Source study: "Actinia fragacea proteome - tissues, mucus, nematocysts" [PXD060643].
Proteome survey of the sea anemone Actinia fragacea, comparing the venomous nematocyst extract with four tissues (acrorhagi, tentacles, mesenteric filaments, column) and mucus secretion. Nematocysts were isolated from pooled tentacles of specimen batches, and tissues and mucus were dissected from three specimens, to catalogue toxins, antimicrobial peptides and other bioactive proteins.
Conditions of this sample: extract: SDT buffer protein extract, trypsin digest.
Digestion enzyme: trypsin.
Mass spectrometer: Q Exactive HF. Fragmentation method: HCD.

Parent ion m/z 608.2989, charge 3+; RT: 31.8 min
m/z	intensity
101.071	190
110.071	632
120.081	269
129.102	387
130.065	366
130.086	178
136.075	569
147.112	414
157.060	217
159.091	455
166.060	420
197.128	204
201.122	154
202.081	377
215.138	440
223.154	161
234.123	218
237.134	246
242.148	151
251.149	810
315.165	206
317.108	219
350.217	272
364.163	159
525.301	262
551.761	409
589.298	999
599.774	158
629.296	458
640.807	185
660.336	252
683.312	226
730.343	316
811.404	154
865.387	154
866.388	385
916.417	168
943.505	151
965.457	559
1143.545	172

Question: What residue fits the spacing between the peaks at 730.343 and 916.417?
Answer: The observed gap, 186.074, agrees with the residue mass of tryptophan (W), 186.079.

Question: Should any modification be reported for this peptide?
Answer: None to report.

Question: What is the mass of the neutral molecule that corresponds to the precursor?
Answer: 1821.875 Da, obtained as 3 × (m/z − 1.00728).

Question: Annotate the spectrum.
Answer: 110.071 (Imm-H) | 629.296 (y6) | 159.091 (Imm-W) | 147.112 (y1) | 129.102 (y1-H2O) | 202.081 (b2) | 730.343 (y7) | 350.217 (internal LHV) | 317.108 (b3) | 234.123 (y4-H2O 2+) | 101.071 (Imm-Q) | 640.807 (y11 2+) | 130.086 (y1-NH3) | 1143.545 (y10) | 916.417 (y8) | 811.404 (y14 2+)

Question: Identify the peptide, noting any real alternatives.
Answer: SNDLLHVQWTGSNSHK
Probability: 99%
Next best: -

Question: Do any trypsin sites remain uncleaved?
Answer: No missed sites.

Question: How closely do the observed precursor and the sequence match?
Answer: Computed m/z 608.2992, giving -0.5 ppm error.

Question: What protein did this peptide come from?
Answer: Protein DD3-3-like (LOC116291290, A0A6P8HH88, Actinia tenebrosa), residues 492 to 507.

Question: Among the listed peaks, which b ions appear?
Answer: b2 and b3.